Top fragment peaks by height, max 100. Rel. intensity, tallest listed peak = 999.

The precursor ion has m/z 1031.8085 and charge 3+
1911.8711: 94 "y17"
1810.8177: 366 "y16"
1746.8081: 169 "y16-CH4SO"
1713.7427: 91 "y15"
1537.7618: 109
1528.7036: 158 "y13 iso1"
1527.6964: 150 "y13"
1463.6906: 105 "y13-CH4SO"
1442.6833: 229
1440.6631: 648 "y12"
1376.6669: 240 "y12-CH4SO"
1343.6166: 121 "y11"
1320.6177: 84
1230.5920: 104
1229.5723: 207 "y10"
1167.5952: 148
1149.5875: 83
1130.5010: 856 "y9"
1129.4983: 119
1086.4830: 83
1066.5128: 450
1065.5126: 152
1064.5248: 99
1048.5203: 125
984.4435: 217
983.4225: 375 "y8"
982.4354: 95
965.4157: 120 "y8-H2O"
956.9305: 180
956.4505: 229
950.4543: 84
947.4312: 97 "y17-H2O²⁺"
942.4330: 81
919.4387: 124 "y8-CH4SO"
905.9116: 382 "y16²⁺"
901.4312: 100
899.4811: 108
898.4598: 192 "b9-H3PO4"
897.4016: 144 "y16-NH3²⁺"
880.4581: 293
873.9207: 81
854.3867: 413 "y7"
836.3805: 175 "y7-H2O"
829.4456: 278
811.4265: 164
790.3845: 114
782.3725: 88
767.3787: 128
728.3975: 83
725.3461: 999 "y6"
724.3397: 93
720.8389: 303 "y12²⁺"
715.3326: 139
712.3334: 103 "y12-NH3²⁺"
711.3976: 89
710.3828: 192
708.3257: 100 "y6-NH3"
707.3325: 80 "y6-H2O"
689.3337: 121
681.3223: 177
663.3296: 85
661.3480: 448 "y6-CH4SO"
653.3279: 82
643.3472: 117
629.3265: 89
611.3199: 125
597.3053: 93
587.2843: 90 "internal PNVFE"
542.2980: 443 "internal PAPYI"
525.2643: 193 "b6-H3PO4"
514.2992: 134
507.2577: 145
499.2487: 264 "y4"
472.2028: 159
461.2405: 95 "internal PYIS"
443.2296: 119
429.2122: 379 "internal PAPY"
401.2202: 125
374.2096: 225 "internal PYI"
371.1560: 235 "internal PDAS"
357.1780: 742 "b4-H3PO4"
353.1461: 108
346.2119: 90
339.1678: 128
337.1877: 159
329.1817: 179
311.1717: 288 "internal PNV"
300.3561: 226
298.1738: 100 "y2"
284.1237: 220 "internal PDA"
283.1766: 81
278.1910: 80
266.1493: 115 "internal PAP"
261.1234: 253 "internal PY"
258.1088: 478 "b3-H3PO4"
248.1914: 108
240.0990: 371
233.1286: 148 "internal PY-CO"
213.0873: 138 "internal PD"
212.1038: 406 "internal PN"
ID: STS(ph)VPAPYISVTPDASPNVFEEPESNM(ox)K(+4), about even, 60%; alternatively S(ph)TSVPAPYISVTPDASPNVFEEPESNM(ox)K(+4), less likely, 20%; alternatively ST(ph)SVPAPYISVTPDASPNVFEEPESNM(ox)K(+4), less likely, 10%
Localization is not certain.

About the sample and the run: Biological source: Homo sapiens. The sample: strain: Jurkat (CD22BBz CAR clone) co-incubated with NALM6; material: cells; time: 15 min co-incubation; extract: phosphopeptides (TiO2 and Fe-NTA enrichment); fraction: high pH fraction 11. Digestion: trypsin. Instrument: Q Exactive HF-X; fragmentation: HCD.